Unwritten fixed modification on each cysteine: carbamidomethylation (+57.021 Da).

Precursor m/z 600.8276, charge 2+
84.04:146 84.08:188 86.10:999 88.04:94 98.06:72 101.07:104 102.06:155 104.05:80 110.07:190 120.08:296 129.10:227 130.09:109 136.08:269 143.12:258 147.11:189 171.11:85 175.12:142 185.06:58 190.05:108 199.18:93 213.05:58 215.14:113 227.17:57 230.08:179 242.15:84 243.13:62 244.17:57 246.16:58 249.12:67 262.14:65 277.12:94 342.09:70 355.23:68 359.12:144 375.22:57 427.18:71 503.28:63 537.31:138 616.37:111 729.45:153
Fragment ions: immonium E-H2O = 84.04; immonium K-NH3 = 84.08; immonium L/I = 86.10; a1 = 88.04; immonium Q = 101.07; immonium E = 102.06; y1-H2O = 129.10; y1-NH3 = 130.09; y1 = 147.11; internal IL-CO = 199.18; b2-NH3 = 213.05; internal EI-CO = 215.14; internal IL = 227.17; b2 = 230.08; internal LQ = 242.15; internal EI = 243.13; y2 = 262.14; b3-NH3 = 342.09; internal LLQ = 355.23; b3 = 359.12; y3 = 375.22; y4 = 503.28; y5 = 616.37; y6 = 729.45
Peptide candidates:
  DNEILLQIDK - confident
Chemical formula: C52H89N13O19
Calculated mass: 1199.6398 Da
Matched intensity: 64%
Bond coverage: 8 of 9
Stretches of unproven order: D1-N2

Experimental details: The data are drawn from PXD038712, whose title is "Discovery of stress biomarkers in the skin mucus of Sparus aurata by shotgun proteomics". Taxonomy: Sparus aurata. Sample details: material: skin mucus; treatment: hypoxia. The digest was prepared with trypsin. Instrument | Q Exactive.